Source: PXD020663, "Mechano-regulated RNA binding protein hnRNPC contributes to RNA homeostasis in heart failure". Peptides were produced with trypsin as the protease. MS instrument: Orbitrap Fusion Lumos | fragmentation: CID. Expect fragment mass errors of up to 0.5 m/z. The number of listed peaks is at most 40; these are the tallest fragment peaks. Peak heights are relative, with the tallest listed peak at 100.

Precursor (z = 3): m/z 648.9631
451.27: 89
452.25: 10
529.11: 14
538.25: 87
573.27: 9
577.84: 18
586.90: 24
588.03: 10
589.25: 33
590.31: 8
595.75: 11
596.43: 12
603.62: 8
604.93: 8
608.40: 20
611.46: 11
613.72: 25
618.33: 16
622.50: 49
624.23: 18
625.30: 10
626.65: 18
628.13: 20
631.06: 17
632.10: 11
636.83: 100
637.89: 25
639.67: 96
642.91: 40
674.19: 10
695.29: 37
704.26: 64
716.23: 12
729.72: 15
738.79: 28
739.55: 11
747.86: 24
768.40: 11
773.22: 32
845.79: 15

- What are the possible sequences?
  VHNYC(cam)VDC(cam)EETSK(tmtpro) [secure]

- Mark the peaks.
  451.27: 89 [y(1)]
452.25: 10 [y(1) iso1]
529.11: 14 [y(6)^2]
538.25: 87 [y(2)]
573.27: 9 [unassigned]
577.84: 18 [unassigned]
586.90: 24 [y(7)^2]
588.03: 10 [unassigned]
589.25: 33 [b(9)^2]
590.31: 8 [unassigned]
595.75: 11 [unassigned]
596.43: 12 [unassigned]
603.62: 8 [unassigned]
604.93: 8 [unassigned]
608.40: 20 [unassigned]
611.46: 11 [unassigned]
613.72: 25 [unassigned]
618.33: 16 [unassigned]
622.50: 49 [unassigned]
624.23: 18 [unassigned]
625.30: 10 [unassigned]
626.65: 18 [unassigned]
628.13: 20 [unassigned]
631.06: 17 [unassigned]
632.10: 11 [unassigned]
636.83: 100 [unassigned]
637.89: 25 [unassigned]
639.67: 96 [unassigned]
642.91: 40 [precursor-H2O^3]
674.19: 10 [b(5)]
695.29: 37 [unassigned]
704.26: 64 [b(11)^2]
716.23: 12 [y(9)^2]
729.72: 15 [unassigned]
738.79: 28 [unassigned]
739.55: 11 [unassigned]
747.86: 24 [b(12)^2]
768.40: 11 [y(4)]
773.22: 32 [b(6)]
845.79: 15 [unassigned]